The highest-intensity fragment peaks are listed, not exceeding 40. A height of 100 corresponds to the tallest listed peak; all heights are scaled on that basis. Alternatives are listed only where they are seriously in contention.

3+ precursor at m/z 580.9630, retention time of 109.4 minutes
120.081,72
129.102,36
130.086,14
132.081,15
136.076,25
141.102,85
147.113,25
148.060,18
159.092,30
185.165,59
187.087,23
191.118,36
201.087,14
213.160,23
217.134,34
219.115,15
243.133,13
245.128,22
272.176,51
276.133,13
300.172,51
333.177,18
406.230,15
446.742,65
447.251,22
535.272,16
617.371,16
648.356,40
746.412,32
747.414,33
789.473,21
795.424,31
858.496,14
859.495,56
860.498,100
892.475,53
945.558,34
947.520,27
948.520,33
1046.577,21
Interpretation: EYAESLGVPFLETSAK [probable, 90%]
PTMs: none | Formula: C79H121N17O27 | Monoisotopic mass: 1739.8618 Da | Protein: Ras-related protein Rab-1A (NEMVEDRAFT_v1g167582, A7S806) | Protein's organism: Nematostella vectensis | Order not shown by the fragments: E1-V8, T13-A15
Fragment assignments: 120.081 imm F, 129.102 y1-H2O, 130.086 y1-NH3, 136.076 imm Y, 147.113 y1, 406.230 y4, 446.742 y8²⁺, 535.272 y5, 648.356 y6, 795.424 y7, 892.475 y8

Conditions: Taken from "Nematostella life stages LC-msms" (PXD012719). Organism(s): Nematostella vectensis. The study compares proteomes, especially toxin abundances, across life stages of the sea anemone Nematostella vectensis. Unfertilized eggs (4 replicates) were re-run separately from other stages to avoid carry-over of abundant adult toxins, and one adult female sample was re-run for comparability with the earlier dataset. Proteolysis was carried out with trypsin. Instrument: Q Exactive, HCD.